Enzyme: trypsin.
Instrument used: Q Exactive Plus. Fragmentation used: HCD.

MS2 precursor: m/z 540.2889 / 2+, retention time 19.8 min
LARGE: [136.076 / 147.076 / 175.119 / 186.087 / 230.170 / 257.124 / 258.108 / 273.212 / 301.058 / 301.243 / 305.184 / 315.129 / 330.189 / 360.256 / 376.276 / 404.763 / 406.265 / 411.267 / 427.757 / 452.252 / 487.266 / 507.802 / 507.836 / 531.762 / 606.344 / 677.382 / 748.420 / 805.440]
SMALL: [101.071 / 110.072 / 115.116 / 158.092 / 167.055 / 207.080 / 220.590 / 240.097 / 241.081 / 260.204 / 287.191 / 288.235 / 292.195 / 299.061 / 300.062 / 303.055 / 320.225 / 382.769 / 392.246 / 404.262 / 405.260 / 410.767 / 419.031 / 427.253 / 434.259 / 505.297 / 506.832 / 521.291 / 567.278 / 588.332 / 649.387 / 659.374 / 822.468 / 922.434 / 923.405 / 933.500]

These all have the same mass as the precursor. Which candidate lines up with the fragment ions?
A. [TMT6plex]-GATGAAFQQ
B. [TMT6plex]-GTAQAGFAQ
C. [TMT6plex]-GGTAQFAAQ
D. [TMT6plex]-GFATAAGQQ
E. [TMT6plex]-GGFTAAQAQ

The answer is [TMT6plex]-GFATAAGQQ, option D. Matched b and y fragment ions: 4 for A, 3 for B, 3 for C, 9 for D and 3 for E.

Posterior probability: 0.99
Fragment ions: 406.265 a2, 147.076 y1, 677.382 b5, 230.170 whole tag, 748.420 b6, 258.108 y2-NH3, 606.344 b4, 805.440 b7, 315.129 y3-NH3, 257.124 y2-H2O, 933.500 b8, 588.332 b4-H2O, 101.071 imm(Q), 649.387 a5, 505.297 b3, 434.259 b2, 287.191 b1, 659.374 b5-H2O